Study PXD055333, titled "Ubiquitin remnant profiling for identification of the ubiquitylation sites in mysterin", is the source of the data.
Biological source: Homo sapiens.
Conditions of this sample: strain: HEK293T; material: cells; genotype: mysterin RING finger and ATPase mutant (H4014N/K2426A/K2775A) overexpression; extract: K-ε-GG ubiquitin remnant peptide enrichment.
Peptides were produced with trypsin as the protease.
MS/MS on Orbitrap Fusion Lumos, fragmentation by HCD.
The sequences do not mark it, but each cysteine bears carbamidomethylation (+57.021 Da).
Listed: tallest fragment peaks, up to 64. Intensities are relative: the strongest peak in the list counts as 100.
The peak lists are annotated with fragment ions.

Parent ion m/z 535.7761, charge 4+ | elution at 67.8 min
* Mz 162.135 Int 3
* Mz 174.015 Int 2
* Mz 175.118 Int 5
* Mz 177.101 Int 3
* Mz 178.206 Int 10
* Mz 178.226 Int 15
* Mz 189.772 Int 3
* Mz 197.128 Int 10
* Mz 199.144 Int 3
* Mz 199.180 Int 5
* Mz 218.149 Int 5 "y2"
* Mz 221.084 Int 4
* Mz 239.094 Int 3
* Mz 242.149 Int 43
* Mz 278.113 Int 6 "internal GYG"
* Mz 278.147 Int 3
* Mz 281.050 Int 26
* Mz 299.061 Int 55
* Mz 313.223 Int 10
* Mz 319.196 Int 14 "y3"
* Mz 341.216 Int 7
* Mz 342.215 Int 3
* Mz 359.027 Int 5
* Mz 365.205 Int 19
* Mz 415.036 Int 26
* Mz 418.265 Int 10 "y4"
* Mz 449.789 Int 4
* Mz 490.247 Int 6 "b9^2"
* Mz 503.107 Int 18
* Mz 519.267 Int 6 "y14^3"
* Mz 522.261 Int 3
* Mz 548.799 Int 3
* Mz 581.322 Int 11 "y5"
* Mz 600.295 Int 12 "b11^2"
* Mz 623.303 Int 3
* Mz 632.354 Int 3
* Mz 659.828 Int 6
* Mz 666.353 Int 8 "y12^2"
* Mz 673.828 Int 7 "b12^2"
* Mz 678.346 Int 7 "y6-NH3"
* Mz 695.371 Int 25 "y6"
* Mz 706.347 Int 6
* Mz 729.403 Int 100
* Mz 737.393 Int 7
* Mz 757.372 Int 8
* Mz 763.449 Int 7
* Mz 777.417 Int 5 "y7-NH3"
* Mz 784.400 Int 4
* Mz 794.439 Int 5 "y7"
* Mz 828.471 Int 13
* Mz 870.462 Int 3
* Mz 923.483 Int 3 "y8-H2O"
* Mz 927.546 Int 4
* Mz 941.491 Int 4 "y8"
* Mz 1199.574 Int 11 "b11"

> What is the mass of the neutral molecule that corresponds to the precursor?
By the relation M = (m/z − 1.00728) × 4, M is 2139.075 Da.

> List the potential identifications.
DK[+114.0429]VAGHSLGYGFVNYVTAK
Estimated confidence: secure